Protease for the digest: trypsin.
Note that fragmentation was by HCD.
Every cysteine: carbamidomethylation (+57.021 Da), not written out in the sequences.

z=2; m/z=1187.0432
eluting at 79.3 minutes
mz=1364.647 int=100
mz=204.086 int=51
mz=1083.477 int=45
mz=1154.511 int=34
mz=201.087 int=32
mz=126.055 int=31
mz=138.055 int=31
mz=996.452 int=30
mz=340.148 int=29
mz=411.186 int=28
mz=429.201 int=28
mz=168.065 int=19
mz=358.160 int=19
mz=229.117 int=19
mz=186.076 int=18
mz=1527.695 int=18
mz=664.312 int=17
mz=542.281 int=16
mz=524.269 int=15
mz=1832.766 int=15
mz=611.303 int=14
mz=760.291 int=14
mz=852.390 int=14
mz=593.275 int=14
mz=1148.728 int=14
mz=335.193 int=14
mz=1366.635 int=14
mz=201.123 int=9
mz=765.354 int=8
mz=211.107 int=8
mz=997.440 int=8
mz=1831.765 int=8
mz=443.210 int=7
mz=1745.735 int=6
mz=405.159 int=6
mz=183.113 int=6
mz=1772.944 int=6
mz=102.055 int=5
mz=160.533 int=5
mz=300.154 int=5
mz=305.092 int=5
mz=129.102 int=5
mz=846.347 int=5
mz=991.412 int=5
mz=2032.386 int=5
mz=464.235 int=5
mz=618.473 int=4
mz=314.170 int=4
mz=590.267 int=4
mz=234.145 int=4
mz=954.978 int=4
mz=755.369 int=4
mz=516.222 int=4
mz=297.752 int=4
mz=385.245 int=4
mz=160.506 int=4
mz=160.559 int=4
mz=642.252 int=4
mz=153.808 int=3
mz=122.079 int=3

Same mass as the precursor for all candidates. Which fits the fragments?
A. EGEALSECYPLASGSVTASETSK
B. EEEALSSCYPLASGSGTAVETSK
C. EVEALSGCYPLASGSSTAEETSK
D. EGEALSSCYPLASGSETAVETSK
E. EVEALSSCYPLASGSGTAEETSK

Option C: EVEALSGCYPLASGSSTAEETSK. Matched b and y fragment ions: 3 for A, 3 for B, 16 for C, 3 for D and 10 for E.

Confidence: 99%
Fragment matches:
  102.055 a1
  129.102 y1-H2O
  201.087 internal-EA
  201.123 a2
  211.107 b2-H2O
  229.117 b2
  234.145 y2
  300.154 internal-VEA
  305.092 internal-SGC
  314.170 internal-EAL
  335.193 y3
  340.148 b3-H2O
  358.160 b3
  411.186 b4-H2O
  429.201 b4
  464.235 y4
  524.269 b5-H2O
  542.281 b5
  593.275 y5
  611.303 b6-H2O
  664.312 y6
  765.354 y7
  852.390 y8
  991.412 b9-H2O
  996.452 y10
  1083.477 y11
  1154.511 y12
  1364.647 y14
  1527.695 y15